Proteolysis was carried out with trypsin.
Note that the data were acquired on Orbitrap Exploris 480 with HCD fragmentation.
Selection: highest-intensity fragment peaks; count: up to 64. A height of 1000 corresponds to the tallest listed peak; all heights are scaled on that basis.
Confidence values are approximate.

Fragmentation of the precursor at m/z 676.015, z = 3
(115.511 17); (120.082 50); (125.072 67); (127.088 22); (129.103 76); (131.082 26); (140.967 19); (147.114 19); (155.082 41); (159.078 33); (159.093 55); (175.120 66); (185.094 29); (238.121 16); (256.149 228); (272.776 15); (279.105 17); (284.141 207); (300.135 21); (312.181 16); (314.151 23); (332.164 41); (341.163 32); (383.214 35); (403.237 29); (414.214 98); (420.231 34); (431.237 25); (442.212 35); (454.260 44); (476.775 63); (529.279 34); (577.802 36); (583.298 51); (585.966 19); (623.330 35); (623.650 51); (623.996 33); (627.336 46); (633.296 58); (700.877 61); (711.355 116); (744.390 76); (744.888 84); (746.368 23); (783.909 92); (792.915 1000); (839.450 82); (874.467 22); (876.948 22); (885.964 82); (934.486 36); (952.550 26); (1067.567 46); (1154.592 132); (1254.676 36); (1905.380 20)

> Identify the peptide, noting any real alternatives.
TGPWPSFVSDIKQEAAHR [high]

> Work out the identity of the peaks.
y1 175.120 | y2 312.181 | y3 383.214 | y4 454.260 | y5 583.298 | y6 711.355 | y7 839.450 | y7(2+) 420.231 | y8 952.550 | y8(2+) 476.775 | y9 1067.567 | y10 1154.592 | y10(2+) 577.802 | y11(2+) 627.336 | y12(2+) 700.877 | y13(2+) 744.390 | y14(2+) 792.915 | y15(2+) 885.964 | y16(2+) 934.486 | b2 159.078 | b4 442.212 | y14-H2O(2+) 783.909 | y15-H2O(2+) 876.948 | b3-H2O 238.121 | a2 131.082 | a4 414.214 | int. GP-CO 127.088 | int. GP 155.082 | int. PS 185.094 | int. PW-CO 256.149 | int. PW 284.141 | int. PSF-H2O 314.151 | int. PSF 332.164 | int. GPW 341.163 | int. PSFVSD 633.296 | imm F 120.082 | imm W 159.093 | y13(2+) 13C 744.888